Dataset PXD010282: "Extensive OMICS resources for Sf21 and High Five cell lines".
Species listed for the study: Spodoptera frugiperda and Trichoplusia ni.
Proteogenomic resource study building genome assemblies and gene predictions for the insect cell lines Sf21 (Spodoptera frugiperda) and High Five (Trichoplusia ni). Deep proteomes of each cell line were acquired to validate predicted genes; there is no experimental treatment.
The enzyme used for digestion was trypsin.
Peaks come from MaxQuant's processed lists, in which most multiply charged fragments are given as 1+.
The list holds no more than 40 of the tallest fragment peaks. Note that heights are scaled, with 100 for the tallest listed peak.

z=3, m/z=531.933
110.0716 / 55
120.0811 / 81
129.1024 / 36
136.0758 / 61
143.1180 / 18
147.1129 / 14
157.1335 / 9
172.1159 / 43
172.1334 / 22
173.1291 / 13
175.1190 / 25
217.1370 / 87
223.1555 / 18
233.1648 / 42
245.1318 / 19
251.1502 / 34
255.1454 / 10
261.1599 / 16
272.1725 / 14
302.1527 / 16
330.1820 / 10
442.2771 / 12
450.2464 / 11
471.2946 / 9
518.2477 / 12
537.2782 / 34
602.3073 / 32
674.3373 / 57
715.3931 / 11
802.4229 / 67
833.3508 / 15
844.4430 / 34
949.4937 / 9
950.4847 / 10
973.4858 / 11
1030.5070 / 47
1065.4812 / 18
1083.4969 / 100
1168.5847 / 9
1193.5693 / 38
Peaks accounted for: y1 +R at 175.1190, y4 +FAG at 450.2464, y5 +S at 537.2782, y6 +H at 674.3373, y8 +GL at 844.4430, y9 +E at 973.4858, y10 +G at 1030.5070, y11 +Y at 1193.5693, b2 +ML at 245.1318, b3 +G at 302.1527, a2 at 217.1370, int LH-CO at 223.1555, int LH at 251.1502, imm H at 110.0716, imm F at 120.0811, imm Y at 136.0758
Proposed peptide: MLGVYGEGLHSFAGR (99%)
Monoisotopic mass: 1592.7769 Da
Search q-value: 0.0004
Measured neutral mass: 1592.777 Da